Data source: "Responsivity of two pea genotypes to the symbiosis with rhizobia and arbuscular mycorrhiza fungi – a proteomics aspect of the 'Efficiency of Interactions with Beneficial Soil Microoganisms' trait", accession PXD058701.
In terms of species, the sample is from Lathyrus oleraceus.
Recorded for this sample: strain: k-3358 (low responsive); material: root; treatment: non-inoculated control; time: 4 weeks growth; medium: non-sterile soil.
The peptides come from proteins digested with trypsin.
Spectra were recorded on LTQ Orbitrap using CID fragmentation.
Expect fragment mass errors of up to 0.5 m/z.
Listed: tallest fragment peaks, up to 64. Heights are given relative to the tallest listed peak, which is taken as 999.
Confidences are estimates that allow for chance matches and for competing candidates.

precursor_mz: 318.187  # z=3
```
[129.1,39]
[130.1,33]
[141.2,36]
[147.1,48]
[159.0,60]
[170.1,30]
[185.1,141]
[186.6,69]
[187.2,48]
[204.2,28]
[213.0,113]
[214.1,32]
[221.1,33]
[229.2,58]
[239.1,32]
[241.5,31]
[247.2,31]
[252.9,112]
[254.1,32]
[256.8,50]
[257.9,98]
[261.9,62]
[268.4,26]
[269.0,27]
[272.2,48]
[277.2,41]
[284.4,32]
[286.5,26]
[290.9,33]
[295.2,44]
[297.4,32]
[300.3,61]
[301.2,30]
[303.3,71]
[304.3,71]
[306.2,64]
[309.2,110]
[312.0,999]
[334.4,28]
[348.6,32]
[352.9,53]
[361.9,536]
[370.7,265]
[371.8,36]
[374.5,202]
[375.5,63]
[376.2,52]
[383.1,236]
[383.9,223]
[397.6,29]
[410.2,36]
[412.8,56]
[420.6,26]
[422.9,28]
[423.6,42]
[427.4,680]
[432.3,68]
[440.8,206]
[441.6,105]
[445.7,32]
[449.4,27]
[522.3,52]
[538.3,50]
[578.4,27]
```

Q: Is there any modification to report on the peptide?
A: No, none to report.

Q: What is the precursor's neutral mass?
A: Applying (m/z − 1.00728) × 3 yields 951.539 Da.

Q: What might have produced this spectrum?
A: VLEVHVEK (prob. 0.99)

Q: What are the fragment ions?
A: 147.1 [y1], 370.7 [y6^2+], 427.4 [y7^2+], 578.4 [b5], 361.9 [y6-H2O^2+], 185.1 [a2], 312.0 [precursor-H2O^3+]

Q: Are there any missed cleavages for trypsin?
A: Zero missed sites.

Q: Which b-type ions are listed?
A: b5.

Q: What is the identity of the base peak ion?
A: m/z 312.0: precursor-H2O^3+, the whole peptide after loss of water.